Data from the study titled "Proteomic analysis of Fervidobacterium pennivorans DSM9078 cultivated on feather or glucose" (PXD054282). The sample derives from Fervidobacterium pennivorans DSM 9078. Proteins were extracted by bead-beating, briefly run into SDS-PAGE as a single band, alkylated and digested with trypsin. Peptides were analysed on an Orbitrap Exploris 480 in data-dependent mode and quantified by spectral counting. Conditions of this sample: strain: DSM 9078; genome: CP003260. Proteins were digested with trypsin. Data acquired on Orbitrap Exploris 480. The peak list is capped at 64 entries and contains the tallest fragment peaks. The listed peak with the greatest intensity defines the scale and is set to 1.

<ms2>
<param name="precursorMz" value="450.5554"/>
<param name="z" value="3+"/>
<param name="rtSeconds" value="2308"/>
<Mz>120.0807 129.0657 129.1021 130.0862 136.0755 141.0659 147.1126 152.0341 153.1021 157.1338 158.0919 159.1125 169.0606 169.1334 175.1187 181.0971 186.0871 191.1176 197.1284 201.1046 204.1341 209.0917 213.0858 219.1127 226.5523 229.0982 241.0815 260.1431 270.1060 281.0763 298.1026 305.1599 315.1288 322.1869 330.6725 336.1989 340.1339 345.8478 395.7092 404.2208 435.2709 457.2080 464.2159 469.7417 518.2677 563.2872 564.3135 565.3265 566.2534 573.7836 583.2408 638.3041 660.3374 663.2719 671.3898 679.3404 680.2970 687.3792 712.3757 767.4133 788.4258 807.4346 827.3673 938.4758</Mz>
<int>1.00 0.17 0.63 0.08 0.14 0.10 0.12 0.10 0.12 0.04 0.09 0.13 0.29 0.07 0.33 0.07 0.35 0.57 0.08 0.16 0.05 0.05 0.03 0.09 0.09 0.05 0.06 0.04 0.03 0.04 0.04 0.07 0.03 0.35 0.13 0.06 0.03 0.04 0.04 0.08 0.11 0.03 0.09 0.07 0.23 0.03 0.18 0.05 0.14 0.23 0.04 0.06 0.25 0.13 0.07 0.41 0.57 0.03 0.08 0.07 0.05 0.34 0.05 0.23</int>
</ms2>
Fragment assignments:
175.1187 → y(1)+
322.1869 → y(2)+
435.2709 → y(3)+
564.3135 → y(4)+
679.3404 → y(5)+
807.4346 → y(6)+
404.2208 → y(6)++
938.4758 → y(7)+
469.7417 → y(7)++
518.2677 → y(8)++
345.8478 → y(8)+++
186.0871 → b(2)+
315.1288 → b(3)+
305.1599 → y(2)-NH3+
395.7092 → y(6)-NH3++
573.7836 → y(9)-H2O++
638.3041 → y(10)-NH3++
169.0606 → b(2)-NH3+
298.1026 → b(3)-NH3+
158.0919 → a(2)+
201.1046 → internal-PM-CO
229.0982 → internal-PM
260.1431 → internal-MK
120.0807 → imm F
Best hit: GQEPMKDEIFR
Probability correct: 99%
Alternatives: -
Mods: none
Molecular formula: C58H92N16O19S
Error: -0.1 ppm
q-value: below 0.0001
From protein: Serine-pyruvate aminotransferase/archaeal aspartate aminotransferase (Ferpe_0342, H9UAE0)
Precursor neutral mass: 1348.644 Da
Specificity: one end was not made by the enzyme